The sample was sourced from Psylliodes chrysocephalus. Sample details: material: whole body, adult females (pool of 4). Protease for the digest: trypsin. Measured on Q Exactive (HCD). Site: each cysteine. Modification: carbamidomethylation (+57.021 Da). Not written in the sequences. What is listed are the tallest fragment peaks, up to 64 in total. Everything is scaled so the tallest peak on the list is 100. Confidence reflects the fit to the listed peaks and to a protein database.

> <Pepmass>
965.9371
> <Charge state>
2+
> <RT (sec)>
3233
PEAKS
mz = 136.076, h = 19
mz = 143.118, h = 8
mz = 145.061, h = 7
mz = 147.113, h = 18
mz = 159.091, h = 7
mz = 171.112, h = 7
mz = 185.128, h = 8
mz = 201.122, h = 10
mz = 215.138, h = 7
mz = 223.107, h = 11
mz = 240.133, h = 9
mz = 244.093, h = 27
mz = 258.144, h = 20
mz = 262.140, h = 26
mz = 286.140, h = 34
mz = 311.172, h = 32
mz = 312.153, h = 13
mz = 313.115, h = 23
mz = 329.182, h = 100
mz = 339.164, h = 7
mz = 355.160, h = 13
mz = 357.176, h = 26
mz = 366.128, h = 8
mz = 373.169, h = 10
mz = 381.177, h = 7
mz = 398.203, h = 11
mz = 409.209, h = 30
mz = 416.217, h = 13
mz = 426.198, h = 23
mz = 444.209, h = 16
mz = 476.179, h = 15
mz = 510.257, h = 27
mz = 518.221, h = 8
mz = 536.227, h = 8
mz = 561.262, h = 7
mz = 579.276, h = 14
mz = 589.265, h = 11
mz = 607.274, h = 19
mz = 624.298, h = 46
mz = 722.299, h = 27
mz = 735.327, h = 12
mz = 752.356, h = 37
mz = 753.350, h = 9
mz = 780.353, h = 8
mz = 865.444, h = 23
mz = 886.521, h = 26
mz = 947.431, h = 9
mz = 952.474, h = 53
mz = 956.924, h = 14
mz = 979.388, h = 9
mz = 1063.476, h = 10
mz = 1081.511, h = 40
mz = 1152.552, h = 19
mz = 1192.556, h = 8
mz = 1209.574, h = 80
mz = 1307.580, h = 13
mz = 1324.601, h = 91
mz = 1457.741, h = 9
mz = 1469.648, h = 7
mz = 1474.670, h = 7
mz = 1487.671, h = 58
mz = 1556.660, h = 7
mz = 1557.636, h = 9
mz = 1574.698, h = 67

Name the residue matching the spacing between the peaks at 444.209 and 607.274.
The gap comes to 163.065. The residue that fits is tyrosine (Y), residue mass 163.063.

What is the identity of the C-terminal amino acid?
Residue: lysine (K).

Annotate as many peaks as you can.
y1 +K 147.113, y2 +D 262.140, y3 +F 409.209, y4 +T 510.257, y5 +N 624.298, y6 +Q 752.356, y7 +L 865.444, y8 +S 952.474, y9 +E 1081.511, y10 +A 1152.552, y11 +G 1209.574, y12 +D 1324.601, y13 +Y 1487.671, y14 +S 1574.698, b3 +AN(deam)G 244.093, b4 +L 357.176, b5 +S 444.209, b6 +Y 607.274, b7 +D 722.299, b13 1307.580, y6-NH3 735.327, y11-NH3 1192.556, y13-H2O 1469.648, b4-H2O 339.164, b5-H2O 426.198, b6-H2O 589.265, a4 329.182, a5 416.217, a6 579.276, parent-H2O^2 956.924, internal GL-CO 143.118, internal GL 171.112, internal LS 201.122, internal GLS-H2O 240.133, internal GLS 258.144, internal N(deam)GL 286.140, internal SYD 366.128, internal N(deam)GLS 373.169, immonium Y 136.076

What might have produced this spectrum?
AN(deam)GLSYDGAESLQNTFDK
Posterior probability: 0.98

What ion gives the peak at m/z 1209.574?
Assignment for m/z 1209.574: y11, i.e. the last 11 residues (GAESLQNTFDK), charge 1+.

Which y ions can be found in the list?
y1, y2, y3, y4, y5, y6, y7, y8, y9, y10, y11, y12, y13 and y14.

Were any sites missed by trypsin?
None.